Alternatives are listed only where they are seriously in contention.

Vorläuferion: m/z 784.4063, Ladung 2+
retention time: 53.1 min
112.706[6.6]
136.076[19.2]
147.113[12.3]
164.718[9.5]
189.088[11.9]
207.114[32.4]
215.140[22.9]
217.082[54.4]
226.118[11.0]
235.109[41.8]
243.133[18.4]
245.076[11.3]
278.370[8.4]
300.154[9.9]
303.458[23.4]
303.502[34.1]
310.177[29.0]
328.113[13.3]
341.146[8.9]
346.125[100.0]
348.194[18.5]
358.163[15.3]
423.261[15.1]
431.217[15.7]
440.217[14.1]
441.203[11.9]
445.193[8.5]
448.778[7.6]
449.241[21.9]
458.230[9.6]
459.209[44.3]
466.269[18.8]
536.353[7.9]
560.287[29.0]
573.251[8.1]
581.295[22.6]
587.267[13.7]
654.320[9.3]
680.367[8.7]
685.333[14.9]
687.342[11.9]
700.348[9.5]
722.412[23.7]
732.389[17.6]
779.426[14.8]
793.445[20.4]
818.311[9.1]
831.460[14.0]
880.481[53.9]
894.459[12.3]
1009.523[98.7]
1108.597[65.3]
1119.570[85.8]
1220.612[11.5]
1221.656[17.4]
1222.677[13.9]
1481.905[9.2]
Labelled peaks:
mz,ion
147.113,y1+
310.177,y2+
466.269,y4+
581.295,y5+
680.367,y6+
779.426,y7+
894.459,y8+
1119.570,y10+
560.287,y10++
1220.612,y11+
235.109,b2+
348.194,b3+
449.241,b4+
207.114,a2+
341.146,int PQD
440.217,int PQDV
136.076,imm Y
Ranking:
#1 SFLTPQDVVN(deam)GVYK (0.99)
Modifications: deamidation on N10
Explained intensity: 31%
Cleavages seen: 10 of 13
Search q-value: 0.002
Measured neutral mass: 1566.798 Da

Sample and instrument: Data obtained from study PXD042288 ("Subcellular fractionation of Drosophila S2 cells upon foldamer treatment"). Taxon: Drosophila melanogaster. Digested with trypsin. Mass spectrometer: Q Exactive HF. Fragmentation method: HCD.